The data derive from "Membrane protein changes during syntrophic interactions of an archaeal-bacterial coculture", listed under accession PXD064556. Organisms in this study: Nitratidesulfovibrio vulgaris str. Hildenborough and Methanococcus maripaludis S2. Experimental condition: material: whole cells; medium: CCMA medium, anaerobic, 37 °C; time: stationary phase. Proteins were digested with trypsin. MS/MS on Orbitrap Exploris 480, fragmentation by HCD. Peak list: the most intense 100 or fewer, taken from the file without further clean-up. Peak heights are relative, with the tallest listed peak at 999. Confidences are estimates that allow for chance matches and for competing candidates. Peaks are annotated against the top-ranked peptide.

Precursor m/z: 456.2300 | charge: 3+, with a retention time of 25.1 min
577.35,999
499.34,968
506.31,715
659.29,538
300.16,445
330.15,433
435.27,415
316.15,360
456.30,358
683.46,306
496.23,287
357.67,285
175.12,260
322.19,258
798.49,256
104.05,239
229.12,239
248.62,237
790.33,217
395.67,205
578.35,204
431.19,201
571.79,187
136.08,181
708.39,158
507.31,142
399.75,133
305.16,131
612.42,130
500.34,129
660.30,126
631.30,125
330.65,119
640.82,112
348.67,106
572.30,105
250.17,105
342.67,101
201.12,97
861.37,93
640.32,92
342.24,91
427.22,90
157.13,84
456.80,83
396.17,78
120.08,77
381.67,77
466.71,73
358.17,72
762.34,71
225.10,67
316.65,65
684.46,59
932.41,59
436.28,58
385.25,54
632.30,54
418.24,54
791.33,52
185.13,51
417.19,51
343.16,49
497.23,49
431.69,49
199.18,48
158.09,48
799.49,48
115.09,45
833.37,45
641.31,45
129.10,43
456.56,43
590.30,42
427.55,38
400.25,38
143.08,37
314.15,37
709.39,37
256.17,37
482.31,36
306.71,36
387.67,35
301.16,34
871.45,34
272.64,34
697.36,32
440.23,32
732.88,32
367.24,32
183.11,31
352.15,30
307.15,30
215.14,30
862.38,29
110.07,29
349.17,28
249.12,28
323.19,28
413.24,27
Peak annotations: 175.12 y1 +R, 322.19 y2 +F, 435.27 y3 +L, 506.31 y4 +A, 577.35 y5 +A, 708.39 y6 +M, 871.45 y7 +Y, 571.79 y9(2+) +RD, 640.32 y10(2+) +H, 427.22 y10(3+), 225.10 b2 +SH, 496.23 b4 +RD, 248.62 b4(2+), 659.29 b5 +Y, 330.15 b5(2+), 790.33 b6 +M, 395.67 b6(2+), 861.37 b7 +A, 431.19 b7(2+), 932.41 b8 +A, 466.71 b8(2+), 158.09 y1-NH3, 305.16 y2-NH3, 418.24 y3-NH3, 631.30 a5, 762.34 a6, 833.37 a7, 115.09 internal-AA-CO, 143.08 internal-AA, 157.13 internal-AL-CO, 185.13 internal-AL, 256.17 internal-AAL, 104.05 immonium M, 110.07 immonium H, 120.08 immonium F, 136.08 immonium Y, 249.12 b4(2+)+i, 323.19 y2+i, 330.65 b5(2+)+i, 396.17 b6(2+)+i, 427.55 y10(3+)+i, 431.69 b7(2+)+i, 436.28 y3+i, 497.23 b4+i, 507.31 y4+i, 572.30 y9(2+)+i, 578.35 y5+i, 632.30 a5+i, 640.82 y10(2+)+i, 660.30 b5+i, 709.39 y6+i, 862.38 b7+i
Leading candidate: SHRDYMAALFR (very strong)
PTMs: none
Mass error: +5.1 ppm
Share of listed intensity explained: 60%
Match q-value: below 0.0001
Measured neutral mass: 1365.668 Da
Order not shown by the fragments: R3-D4